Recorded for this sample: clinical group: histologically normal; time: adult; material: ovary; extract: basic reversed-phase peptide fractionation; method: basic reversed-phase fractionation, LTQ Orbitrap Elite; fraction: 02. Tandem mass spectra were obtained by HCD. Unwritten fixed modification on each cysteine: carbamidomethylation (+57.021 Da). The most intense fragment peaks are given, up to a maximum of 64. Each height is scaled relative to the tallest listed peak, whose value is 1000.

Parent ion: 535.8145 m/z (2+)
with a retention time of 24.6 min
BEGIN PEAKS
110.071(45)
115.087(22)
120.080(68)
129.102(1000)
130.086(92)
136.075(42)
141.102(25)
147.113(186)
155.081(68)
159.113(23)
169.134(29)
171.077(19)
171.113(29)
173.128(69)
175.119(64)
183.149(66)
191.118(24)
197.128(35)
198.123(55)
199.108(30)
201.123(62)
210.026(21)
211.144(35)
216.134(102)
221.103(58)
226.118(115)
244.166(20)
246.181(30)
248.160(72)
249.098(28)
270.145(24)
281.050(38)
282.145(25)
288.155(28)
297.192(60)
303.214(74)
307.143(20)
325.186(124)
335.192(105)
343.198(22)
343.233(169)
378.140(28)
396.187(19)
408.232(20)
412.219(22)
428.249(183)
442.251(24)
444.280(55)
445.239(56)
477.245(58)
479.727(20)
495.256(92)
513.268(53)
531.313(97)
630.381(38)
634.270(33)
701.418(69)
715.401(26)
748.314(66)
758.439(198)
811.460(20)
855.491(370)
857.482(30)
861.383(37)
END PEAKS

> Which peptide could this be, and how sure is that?
  SKPGAVSTPVK (confidence 0.99)

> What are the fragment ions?
y1-18: 129.10
y1-17: 130.09
y1: 147.11
b2-18: 198.12
b2-17: 199.11
b2: 216.13
internal-PGA: 226.12
y2: 246.18
internal-VST-18: 270.15
internal-VST: 288.16
internal-PGAV: 325.19
y3: 343.23
internal-PGAVS: 412.22
y9^2: 428.25
y4: 444.28
internal-PGAVST: 513.27
y5: 531.31
y6: 630.38
y7: 701.42
y8: 758.44
y9: 855.49

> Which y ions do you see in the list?
y1, y2, y3, y4, y5, y6, y7, y8 and y9.

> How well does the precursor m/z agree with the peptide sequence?
m/z (calc) = 535.8139; error = +1.2 ppm.

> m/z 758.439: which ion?
The ion at m/z 758.439 is y8, corresponding to the last 8 residues (GAVSTPVK), charge 1+.

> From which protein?
Tight junction protein 1 (TJP1, Q07157), residues 347 to 357.